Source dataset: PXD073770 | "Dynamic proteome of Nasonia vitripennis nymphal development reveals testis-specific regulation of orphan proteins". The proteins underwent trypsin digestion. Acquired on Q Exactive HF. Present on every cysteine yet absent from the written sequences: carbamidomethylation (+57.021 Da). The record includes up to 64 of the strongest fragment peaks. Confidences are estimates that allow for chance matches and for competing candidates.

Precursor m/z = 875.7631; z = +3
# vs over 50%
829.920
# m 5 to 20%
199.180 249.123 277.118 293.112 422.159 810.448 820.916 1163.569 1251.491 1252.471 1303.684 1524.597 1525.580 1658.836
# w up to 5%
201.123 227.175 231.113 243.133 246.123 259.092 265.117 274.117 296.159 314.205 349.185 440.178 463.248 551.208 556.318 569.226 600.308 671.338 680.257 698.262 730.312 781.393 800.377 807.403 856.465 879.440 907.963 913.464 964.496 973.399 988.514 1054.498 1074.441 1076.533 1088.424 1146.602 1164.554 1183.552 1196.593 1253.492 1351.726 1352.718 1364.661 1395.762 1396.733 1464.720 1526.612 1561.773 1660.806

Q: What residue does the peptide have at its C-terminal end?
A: K, lysine.

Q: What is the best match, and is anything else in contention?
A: EFYEEIGVPPTSLSYIEAHGTGTK
Chance of being right: 99%

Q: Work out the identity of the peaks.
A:
ion	m/z
int. SL	201.123
int. EI	243.133
a2	249.123
int. EE	259.092
int. YE-CO	265.117
b2	277.118
int. YE	293.112
int. PPT	296.159
b3	440.178
y5	463.248
b4-H2O	551.208
b4	569.226
y6	600.308
y7	671.338
b5-H2O	680.257
b5	698.262
y15^2	781.393
y8	800.377
y16-H2O^2	820.916
y16^2	829.920
y17^2	879.440
y18^2	907.963
y9	913.464
y19^2	964.496
y10	1076.533
y11	1163.569
y14	1464.720
y15	1561.773
y16	1658.836

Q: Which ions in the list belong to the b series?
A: b2, b3, b4 and b5.

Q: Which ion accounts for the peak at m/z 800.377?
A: The ion at m/z 800.377 is y8, corresponding to the last 8 residues (EAHGTGTK), charge 1+.